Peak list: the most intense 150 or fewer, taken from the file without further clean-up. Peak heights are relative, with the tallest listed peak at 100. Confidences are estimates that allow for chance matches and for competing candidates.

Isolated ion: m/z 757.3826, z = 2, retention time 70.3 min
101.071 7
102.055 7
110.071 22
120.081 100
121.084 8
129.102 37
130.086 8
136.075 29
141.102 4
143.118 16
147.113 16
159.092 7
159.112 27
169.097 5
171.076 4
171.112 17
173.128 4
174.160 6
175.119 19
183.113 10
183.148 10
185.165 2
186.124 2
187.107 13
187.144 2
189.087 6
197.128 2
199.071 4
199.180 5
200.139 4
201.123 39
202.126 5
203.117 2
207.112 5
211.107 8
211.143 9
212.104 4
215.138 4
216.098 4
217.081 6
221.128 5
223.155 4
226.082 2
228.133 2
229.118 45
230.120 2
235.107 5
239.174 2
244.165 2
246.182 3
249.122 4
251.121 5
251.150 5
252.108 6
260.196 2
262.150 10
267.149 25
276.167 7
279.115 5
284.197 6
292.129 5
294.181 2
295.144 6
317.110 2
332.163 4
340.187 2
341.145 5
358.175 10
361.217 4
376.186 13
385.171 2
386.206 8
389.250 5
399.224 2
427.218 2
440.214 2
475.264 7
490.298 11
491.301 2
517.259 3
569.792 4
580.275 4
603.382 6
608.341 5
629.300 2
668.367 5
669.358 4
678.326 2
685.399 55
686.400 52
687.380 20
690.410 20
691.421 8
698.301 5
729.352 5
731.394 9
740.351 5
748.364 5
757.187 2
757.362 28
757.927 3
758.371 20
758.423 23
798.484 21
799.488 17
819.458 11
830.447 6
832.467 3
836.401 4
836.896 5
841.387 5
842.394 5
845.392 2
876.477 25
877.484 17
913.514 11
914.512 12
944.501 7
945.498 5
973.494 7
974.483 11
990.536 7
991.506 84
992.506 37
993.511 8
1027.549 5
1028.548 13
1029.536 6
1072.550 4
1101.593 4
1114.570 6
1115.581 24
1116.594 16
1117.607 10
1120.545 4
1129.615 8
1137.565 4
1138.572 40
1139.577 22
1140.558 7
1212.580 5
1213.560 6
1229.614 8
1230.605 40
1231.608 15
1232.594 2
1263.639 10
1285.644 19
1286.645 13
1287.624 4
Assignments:
102.055 a1
120.081 F immonium
121.084 F immonium iso1
175.119 y1
187.144 IT-CO internal
189.087 ES-CO internal
197.128 IT-H2O internal
199.071 ES-H2O internal
201.123 a2
202.126 a2 iso1
211.107 b2-H2O
215.138 IT internal
217.081 ES internal
229.118 b2
230.120 b2 iso1
267.149 FF-CO internal
276.167 y2
295.144 FF internal
358.175 b3-H2O
376.186 b3
389.250 y3
490.298 y4
491.301 y4 iso1
569.792 y10²⁺
603.382 y5
690.410 y6
819.458 y7
876.477 y8
877.484 y8 iso1
973.494 y9-H2O
974.483 y9-NH3
991.506 y9
992.506 y9 iso1
993.511 y9 iso2
1138.572 y10
1139.577 y10 iso1
1285.644 y11
1286.645 y11 iso1
Match: EVFFN[+0.9840]GESITLTR
ID confidence: confident
Could also be: none in contention
Molecular formula: C68H104N16O23 | Matched intensity: 41% | Cleavages seen: 11 of 12 | Protein: Transcriptional regulatory protein VxrB (vxrB, Q9KM23) | Organism: Vibrio cholerae | Order taken from the database: E1-V2

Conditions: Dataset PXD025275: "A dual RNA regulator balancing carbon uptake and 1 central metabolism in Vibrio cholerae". In terms of species, the sample is from Vibrio cholerae O1 biovar El Tor str. N16961. Recorded for this sample: material: cell lysate immunoprecipitate; genotype: wild type with SPA-tagged vcdP over-expression plasmid; treatment: anti-FLAG pull-down; medium: LB; time: mid-log phase. Protease for the digest: trypsin. The peptide ions were fragmented by HCD; the mass spectrometer was Q Exactive Plus.